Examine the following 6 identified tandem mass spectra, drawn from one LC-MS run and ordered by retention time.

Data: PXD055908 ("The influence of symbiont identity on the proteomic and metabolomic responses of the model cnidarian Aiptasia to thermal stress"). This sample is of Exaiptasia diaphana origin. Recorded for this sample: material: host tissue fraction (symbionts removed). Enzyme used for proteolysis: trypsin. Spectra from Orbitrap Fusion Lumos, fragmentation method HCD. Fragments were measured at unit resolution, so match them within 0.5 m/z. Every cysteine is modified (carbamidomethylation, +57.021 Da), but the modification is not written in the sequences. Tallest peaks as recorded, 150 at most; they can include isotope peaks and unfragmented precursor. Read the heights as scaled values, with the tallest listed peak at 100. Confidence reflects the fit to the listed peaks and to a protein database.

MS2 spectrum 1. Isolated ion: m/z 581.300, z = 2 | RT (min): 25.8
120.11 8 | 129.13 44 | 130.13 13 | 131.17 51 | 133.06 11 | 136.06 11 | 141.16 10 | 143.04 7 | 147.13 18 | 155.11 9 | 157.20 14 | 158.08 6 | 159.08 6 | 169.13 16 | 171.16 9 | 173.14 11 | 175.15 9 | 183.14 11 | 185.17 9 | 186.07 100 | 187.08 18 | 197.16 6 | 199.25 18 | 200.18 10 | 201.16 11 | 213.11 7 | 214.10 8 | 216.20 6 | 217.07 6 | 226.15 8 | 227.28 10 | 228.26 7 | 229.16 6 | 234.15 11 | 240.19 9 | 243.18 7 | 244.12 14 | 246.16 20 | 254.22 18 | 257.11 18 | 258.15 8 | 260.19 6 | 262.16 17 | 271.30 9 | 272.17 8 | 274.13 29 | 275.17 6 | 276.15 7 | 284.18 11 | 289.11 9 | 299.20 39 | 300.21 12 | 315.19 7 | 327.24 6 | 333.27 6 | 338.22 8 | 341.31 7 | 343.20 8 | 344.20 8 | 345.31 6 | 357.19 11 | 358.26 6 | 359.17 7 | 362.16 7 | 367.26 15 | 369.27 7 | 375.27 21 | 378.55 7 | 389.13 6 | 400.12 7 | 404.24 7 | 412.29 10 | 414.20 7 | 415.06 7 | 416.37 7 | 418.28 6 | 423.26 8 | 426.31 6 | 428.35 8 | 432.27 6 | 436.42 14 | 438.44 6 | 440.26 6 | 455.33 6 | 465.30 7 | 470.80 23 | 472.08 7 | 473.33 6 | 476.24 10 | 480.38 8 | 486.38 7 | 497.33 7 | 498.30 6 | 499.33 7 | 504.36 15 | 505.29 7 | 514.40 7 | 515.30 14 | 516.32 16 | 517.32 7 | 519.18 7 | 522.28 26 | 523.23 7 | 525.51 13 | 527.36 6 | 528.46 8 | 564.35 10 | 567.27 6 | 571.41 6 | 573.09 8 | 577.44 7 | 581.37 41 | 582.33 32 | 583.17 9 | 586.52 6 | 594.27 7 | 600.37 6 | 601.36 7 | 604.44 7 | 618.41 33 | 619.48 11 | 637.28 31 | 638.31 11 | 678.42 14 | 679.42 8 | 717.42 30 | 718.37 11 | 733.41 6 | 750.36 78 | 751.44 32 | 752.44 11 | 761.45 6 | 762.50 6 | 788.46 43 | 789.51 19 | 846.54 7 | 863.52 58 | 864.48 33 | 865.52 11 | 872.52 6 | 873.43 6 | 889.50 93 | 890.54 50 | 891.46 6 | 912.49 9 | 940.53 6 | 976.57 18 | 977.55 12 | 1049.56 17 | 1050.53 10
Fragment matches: 147.13: y1 | 234.15: y2 | 362.16: y3 | 522.28: y4 | 637.28: y5 | 750.36: y6 | 863.52: y7 | 976.57: y8 | 186.07: b2 | 299.20: b3 | 412.29: b4 | 525.51: b5 | 129.13: y1-18 | 216.20: y2-18 | 344.20: y3-18 | 169.13: b2-17 | 271.30: a3 | 523.23: y4 13C | 638.31: y5 13C | 751.44: y6 13C | 864.48: y7 13C | 977.55: y8 13C
First choice: ANIILDCQSK
Estimated probability: 99%
Bonds covered: 8 of 9

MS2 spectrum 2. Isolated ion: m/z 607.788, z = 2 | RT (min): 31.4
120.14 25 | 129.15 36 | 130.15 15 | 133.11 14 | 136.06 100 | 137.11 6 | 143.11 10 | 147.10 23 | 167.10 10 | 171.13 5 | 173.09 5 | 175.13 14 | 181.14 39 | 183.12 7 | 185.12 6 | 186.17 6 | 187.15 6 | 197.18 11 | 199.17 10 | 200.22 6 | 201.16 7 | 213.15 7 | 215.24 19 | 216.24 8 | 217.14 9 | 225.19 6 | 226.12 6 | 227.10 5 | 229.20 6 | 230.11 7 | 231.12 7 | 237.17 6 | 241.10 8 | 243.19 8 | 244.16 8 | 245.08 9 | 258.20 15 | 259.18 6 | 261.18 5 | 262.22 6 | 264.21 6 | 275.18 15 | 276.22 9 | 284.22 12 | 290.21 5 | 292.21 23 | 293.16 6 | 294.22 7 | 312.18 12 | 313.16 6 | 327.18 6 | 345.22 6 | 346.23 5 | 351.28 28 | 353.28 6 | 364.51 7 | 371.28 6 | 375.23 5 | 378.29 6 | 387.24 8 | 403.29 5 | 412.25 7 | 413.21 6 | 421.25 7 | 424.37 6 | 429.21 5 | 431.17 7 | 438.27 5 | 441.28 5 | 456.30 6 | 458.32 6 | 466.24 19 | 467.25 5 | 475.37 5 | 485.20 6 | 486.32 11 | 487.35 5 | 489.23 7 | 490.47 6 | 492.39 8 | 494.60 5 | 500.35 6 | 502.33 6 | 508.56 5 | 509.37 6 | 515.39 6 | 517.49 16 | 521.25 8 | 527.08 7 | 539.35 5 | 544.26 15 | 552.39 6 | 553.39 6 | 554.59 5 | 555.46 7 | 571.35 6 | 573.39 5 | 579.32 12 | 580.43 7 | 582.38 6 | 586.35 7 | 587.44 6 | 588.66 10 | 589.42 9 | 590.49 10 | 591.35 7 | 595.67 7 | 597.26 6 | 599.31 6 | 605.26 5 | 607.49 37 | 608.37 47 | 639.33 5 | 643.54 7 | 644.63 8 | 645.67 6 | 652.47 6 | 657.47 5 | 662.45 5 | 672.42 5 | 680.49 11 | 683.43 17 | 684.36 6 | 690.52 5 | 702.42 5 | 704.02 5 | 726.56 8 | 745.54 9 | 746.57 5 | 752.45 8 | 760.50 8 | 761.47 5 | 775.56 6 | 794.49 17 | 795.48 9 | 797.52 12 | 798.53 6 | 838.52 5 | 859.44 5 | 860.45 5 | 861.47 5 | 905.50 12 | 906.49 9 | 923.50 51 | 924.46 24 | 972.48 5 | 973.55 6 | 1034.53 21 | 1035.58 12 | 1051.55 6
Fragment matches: 147.10: y1 | 294.22: y2 | 351.28: y3 | 466.24: y4 | 579.32: y5 | 680.49: y6 | 794.49: y7 | 923.50: y8 | 292.21: b2 | 421.25: b3 | 129.15: y1-18 | 662.45: y6-18 | 905.50: y8-18 | 1034.53: y9-17 | 275.18: b2-17 | 403.29: b3-18 | 264.21: a2 | 120.14: F immonium | 467.25: y4 13C | 795.48: y7 13C | 924.46: y8 13C | 1035.58: y9-17 13C
First choice: YQENTLDGFK
Estimated probability: 99%
Bonds covered: 8 of 9

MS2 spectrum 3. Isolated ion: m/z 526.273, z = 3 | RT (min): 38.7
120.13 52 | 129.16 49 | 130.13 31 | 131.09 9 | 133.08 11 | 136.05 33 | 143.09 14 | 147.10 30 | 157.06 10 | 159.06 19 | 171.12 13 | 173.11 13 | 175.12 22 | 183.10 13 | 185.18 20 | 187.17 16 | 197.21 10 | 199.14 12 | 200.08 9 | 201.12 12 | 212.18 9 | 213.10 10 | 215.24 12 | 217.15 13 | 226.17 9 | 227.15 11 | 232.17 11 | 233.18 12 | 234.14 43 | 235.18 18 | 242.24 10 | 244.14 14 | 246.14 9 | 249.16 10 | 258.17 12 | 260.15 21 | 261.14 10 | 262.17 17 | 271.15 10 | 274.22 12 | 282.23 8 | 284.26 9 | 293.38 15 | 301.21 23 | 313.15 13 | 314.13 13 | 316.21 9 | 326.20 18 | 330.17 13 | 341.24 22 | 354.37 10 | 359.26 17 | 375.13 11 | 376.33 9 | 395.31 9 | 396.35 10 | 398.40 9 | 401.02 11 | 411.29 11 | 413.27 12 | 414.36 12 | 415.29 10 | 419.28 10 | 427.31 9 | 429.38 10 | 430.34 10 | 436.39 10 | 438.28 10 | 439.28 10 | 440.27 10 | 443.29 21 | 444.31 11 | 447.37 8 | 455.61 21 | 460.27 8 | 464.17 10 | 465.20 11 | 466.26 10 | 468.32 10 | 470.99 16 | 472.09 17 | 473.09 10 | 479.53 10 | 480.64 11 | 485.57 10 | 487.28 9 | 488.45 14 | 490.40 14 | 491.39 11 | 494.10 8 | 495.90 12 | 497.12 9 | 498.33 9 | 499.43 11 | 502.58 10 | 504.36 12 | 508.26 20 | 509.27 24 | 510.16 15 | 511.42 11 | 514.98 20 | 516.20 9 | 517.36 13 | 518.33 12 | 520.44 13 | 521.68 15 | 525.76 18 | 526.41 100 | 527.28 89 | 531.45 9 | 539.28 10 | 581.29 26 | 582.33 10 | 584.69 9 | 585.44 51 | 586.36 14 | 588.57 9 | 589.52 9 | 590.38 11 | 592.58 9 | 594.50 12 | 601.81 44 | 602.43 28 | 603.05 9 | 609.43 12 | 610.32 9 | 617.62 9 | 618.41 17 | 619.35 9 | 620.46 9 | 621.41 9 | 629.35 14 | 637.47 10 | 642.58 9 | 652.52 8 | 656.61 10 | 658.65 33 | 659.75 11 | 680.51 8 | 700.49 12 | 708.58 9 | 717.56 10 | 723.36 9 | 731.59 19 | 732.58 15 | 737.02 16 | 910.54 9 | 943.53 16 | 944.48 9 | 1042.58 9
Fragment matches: 147.10: y1 | 260.15: y2 | 359.26: y3 | 585.44: y5 | 700.49: y6 | 943.53: y8 | 472.09: y8(2+) | 1042.58: y9 | 601.81: y10(2+) | 658.65: y11(2+) | 262.17: b2 | 129.16: y1-18 | 341.24: y3-18 | 234.14: a2 | 375.13: b3 or b6(2+) | 120.13: F immonium | 586.36: y5 13C | 944.48: y8 13C
First choice: NFICVDKDPEVIK
Estimated probability: 99%
Bonds covered: 9 of 12

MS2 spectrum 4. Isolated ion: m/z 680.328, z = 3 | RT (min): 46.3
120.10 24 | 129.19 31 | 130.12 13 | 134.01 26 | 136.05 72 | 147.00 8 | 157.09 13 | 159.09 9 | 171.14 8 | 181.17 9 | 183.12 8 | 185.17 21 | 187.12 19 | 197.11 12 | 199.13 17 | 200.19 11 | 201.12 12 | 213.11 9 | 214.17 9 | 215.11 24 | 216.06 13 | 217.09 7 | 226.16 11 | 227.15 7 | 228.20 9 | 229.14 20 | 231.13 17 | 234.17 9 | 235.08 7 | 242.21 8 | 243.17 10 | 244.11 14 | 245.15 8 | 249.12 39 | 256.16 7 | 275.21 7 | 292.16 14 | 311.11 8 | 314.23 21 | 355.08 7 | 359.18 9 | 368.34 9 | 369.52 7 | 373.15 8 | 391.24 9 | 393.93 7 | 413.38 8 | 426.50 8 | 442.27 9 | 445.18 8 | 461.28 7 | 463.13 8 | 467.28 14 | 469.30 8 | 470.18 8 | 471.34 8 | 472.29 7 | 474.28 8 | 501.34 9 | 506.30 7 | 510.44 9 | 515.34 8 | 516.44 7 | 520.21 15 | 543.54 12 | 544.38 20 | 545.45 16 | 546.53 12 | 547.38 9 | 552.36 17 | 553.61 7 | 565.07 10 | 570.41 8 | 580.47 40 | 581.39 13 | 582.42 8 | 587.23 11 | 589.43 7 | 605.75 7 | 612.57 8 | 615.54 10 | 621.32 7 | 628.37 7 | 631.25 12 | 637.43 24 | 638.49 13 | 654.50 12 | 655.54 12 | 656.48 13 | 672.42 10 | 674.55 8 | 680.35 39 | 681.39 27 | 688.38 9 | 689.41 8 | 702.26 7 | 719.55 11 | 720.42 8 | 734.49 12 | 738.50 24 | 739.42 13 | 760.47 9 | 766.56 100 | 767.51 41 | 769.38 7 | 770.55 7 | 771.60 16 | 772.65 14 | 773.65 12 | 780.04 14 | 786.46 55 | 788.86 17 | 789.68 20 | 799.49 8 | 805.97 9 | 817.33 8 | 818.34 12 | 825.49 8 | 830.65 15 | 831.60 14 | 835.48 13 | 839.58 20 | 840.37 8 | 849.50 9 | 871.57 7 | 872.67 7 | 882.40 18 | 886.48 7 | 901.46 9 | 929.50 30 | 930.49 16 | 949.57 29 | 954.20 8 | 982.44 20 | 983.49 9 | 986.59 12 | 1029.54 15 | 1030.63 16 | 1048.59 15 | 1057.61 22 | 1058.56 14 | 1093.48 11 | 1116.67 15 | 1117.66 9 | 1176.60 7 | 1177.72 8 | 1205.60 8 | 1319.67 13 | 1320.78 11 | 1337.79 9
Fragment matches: 134.01: y1 | 249.12: y2 | 720.42: y6 | 835.48: y7 | 982.44: y8 | 256.16: b2 | 467.28: b5 | 234.17: b5(2+) | 580.47: b6 | 766.56: b8 | 929.50: b9 | 1057.61: b10 | 1319.67: b12 | 788.86: b14(2+) | 839.58: b15(2+) | 231.13: y2-18 | 445.18: y4-18 | 818.34: y7-17 | 628.37: y10-18(2+) | 129.19: a1 | 228.20: a2 | 552.36: a6 | 738.50: a8 | 637.43: b7 or y10(2+) | 120.10: F immonium | 136.05: Y immonium | 581.39: b6 13C | 767.51: b8 13C | 930.49: b9 13C | 983.49: y8 13C | 1058.56: b10 13C | 1320.78: b12 13C
First choice: RVGPGLGEYQFDKETLDD
Estimated probability: 99%
Bonds covered: 12 of 17

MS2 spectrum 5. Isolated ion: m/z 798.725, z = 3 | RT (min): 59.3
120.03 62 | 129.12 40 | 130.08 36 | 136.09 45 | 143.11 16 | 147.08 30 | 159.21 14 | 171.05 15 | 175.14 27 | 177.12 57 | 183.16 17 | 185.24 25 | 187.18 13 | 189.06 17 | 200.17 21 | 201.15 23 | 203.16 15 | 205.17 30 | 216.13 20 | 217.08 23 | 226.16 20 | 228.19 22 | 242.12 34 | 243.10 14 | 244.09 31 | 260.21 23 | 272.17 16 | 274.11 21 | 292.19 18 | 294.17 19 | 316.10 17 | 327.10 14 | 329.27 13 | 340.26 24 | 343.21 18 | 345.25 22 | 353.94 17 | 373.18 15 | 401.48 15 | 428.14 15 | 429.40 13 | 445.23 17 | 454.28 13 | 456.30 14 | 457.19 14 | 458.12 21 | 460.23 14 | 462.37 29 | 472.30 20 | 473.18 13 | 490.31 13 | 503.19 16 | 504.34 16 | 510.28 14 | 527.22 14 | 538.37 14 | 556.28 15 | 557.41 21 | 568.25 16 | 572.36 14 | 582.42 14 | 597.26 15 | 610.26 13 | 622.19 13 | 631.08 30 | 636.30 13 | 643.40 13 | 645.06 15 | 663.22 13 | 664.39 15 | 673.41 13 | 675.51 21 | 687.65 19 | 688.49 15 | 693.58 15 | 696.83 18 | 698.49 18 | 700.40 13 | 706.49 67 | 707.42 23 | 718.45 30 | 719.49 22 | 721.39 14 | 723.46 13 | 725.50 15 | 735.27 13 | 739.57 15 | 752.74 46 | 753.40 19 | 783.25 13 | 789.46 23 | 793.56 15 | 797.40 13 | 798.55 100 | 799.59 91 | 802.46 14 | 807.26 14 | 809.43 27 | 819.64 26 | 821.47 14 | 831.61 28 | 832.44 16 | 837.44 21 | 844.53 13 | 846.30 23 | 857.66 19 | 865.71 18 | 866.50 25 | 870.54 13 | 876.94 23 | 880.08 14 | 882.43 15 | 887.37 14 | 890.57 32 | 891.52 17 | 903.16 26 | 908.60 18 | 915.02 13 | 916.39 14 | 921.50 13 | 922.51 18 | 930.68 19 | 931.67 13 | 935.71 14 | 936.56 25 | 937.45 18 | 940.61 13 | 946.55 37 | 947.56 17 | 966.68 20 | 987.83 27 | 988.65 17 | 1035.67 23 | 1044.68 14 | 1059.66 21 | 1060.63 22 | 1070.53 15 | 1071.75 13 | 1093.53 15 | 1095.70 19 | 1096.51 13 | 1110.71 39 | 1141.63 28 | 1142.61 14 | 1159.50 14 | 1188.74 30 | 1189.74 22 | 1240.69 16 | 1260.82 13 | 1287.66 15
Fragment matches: 147.08: y1 | 260.21: y2 | 503.19: y4 | 718.45: y6 | 831.61: y7 | 946.55: y8 | 1059.66: y9 | 1188.74: y10 | 1287.66: y11 | 752.74: y13(2+) | 809.43: y14(2+) | 930.68: y16(2+) | 987.83: y17(2+) | 1095.70: y19(2+) | 205.17: b2 | 292.19: b3 | 664.39: b6 | 882.43: b16(2+) | 129.12: y1-18 | 177.12: a2 | 120.03: F immonium | 832.44: y7 13C | 947.56: y8 13C | 1189.74: y10 13C
First choice: GFSENENLTDVELDISKNELK
Estimated probability: 99%
Bonds covered: 17 of 20

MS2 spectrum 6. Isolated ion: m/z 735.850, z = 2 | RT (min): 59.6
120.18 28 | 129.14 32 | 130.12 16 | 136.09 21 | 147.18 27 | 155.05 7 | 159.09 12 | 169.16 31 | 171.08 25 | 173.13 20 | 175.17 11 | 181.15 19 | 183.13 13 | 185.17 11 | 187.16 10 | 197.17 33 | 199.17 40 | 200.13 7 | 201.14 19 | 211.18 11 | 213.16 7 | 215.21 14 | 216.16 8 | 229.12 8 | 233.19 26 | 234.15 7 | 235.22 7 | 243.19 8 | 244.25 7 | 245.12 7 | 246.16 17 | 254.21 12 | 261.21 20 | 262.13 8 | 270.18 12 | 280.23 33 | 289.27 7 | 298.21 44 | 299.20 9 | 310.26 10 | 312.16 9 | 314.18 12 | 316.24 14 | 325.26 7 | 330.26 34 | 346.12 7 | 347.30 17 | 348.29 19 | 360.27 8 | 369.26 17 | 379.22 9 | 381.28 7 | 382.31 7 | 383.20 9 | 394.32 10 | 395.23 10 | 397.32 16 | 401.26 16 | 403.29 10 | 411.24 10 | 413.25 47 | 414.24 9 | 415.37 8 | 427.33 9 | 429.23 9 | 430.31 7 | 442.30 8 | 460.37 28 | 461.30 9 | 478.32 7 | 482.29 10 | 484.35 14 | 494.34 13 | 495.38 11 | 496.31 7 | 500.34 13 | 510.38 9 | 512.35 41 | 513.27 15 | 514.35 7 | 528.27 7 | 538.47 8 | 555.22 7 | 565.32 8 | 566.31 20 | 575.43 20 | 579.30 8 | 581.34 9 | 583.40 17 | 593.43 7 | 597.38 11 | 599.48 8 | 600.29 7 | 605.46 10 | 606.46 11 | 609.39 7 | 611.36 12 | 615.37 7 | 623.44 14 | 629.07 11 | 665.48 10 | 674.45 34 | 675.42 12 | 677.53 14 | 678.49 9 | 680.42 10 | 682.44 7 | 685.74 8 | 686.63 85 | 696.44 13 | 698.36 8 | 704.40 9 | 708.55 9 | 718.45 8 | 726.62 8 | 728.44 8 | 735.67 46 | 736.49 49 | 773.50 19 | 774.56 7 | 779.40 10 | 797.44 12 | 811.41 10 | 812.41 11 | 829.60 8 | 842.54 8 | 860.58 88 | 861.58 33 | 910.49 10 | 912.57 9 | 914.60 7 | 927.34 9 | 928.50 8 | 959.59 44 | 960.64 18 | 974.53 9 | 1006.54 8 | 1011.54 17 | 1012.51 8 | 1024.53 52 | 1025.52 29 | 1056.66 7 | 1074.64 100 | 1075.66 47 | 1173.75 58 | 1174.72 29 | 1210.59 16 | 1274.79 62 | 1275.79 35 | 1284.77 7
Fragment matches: 147.18: y1 | 394.32: y3 | 566.31: y5 | 665.48: y6 | 812.41: y7 | 927.34: y8 | 1024.53: y9 | 1210.59: y11 | 261.21: b2 | 348.29: b3 | 129.14: y1-18 | 289.27: y2-18 | 1006.54: y9-18 | 243.19: b2-18 | 330.26: b3-18 | 429.23: b4-18 | 233.19: a2 | 120.18: F immonium | 1025.52: y9 13C
First choice: IFSVPDFVGDSCK
Estimated probability: 90%
Bonds covered: 9 of 12